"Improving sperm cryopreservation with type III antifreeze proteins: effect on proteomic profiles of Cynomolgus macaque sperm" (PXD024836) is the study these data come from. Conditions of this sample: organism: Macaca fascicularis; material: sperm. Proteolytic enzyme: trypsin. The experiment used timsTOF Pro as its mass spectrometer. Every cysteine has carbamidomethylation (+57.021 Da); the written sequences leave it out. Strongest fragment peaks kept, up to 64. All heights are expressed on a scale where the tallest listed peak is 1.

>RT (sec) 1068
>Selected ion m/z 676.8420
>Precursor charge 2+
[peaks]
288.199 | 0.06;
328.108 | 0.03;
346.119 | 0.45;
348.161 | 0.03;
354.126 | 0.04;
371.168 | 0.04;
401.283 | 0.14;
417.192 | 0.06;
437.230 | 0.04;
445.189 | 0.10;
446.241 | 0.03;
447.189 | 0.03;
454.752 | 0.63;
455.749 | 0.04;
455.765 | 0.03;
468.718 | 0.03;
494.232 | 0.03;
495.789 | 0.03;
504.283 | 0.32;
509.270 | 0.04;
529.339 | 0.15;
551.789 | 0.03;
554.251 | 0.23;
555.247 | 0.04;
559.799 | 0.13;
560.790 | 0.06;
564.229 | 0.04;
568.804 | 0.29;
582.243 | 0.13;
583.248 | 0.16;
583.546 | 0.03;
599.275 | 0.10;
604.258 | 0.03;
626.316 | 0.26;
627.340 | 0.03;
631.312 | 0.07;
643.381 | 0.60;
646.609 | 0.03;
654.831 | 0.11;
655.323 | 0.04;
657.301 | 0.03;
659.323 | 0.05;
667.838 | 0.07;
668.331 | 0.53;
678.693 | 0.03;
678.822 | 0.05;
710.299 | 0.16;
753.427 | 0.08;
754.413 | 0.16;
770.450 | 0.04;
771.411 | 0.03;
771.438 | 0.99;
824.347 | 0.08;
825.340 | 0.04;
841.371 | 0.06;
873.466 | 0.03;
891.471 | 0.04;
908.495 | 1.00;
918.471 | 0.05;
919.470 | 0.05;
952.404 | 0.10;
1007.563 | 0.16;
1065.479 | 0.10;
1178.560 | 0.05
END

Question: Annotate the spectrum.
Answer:
y2: 288.199
b3-H2O: 328.108
b3: 346.119
y3: 401.283
a4: 417.192
b4: 445.189
y7-NH3++: 446.241
y7++: 454.752
internal EVHQ: 494.232
y8++: 504.283
y4: 529.339
a5: 554.251
y9-H2O++: 559.799
b5-H2O: 564.229
y9++: 568.804
b5: 582.243
y10++: 626.316
y5: 643.381
p-H2O++: 667.838
p-NH3++: 668.331
b6: 710.299
y6-NH3: 754.413
y6: 771.438
b7: 824.347
y7-NH3: 891.471
y7: 908.495
b8: 952.404
y8: 1007.563
b9: 1065.479
b10: 1178.560

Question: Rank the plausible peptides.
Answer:
  TDEVHQNQILR - firm, 99%

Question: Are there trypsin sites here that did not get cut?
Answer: Zero missed sites.